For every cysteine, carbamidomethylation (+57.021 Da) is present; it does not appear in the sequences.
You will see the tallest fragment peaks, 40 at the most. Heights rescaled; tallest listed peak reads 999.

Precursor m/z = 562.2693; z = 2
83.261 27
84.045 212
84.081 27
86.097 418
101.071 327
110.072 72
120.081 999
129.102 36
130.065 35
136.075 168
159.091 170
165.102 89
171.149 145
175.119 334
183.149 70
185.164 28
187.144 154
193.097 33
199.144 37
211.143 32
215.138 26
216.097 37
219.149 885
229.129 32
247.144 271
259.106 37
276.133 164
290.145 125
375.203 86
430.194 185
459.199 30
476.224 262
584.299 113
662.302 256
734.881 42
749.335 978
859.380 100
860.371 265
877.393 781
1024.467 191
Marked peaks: 84.045 [immonium Q-NH3], 101.071 [immonium Q], 120.081 [immonium F], 159.091 [immonium W], 175.119 [y1], 216.097 [int QS], 219.149 [a2], 247.144 [b2], 276.133 [int FQ], 290.145 [y2], 375.203 [b3], 430.194 [y6-H2O²⁺], 459.199 [y3-NH3], 476.224 [y3], 662.302 [y4], 749.335 [y5], 859.380 [y6-H2O], 860.371 [y6-NH3], 877.393 [y6], 1024.467 [y7]
Proposed peptides:
- VFQSWWDR [99%]
Chemical formula: C54H70N14O13
Share of listed intensity explained: 80%
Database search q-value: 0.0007
From protein: Bcl2-associated agonist of cell death (BAD, Q92934)
Residues: 150-157
Precursor neutral mass: 1122.524 Da
Residues whose order the peaks leave open: none

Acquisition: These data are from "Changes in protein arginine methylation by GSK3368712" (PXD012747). The sample was taken from Homo sapiens. Enzyme used for proteolysis: trypsin. Fragmentation technique: HCD.